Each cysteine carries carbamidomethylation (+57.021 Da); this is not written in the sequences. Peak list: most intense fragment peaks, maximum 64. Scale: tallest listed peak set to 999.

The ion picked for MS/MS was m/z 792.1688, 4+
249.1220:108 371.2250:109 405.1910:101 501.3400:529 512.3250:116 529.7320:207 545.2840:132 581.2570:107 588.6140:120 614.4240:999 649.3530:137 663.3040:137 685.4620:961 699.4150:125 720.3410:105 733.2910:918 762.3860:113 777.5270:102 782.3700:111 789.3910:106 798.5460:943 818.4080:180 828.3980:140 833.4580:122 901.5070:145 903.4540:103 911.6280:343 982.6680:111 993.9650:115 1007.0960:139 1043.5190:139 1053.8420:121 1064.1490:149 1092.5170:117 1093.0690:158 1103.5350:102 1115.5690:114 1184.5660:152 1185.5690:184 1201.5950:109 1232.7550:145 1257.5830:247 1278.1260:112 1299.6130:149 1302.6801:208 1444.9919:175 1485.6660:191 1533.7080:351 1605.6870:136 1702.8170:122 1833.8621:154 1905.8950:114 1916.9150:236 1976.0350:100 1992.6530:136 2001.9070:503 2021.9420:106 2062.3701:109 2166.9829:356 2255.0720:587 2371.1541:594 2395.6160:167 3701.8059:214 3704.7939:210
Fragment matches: y4 = 501.3400 | y5 = 614.4240 | y6 = 685.4620 | y7 = 798.5460 | y8 = 911.6280 | y9 = 982.6680 | y11 = 1232.7550 | b5 = 733.2910 | b12 = 1533.7080 | b20(2+) = 1184.5660 | y3-17 = 371.2250 | b18-17 = 2166.9829
Best candidate: NRW(diox)EDPGKQLYNVEATSYALLALLQLK
Match confidence: less likely
Also possible: none close

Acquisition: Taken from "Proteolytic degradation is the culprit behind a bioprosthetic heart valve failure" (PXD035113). Material from Homo sapiens was analysed. The study asks which factors drive structural valve deterioration of bioprosthetic heart valves fixed with ethylene glycol diglycidyl ether (EGDE) instead of glutaraldehyde. Proteomes of EGDE-treated bioprosthetic valves explanted because of structural valve deterioration were compared with native aortic valves excised for calcific aortic valve disease. Proteolytic enzyme: trypsin. Tandem mass spectra were obtained on maXis.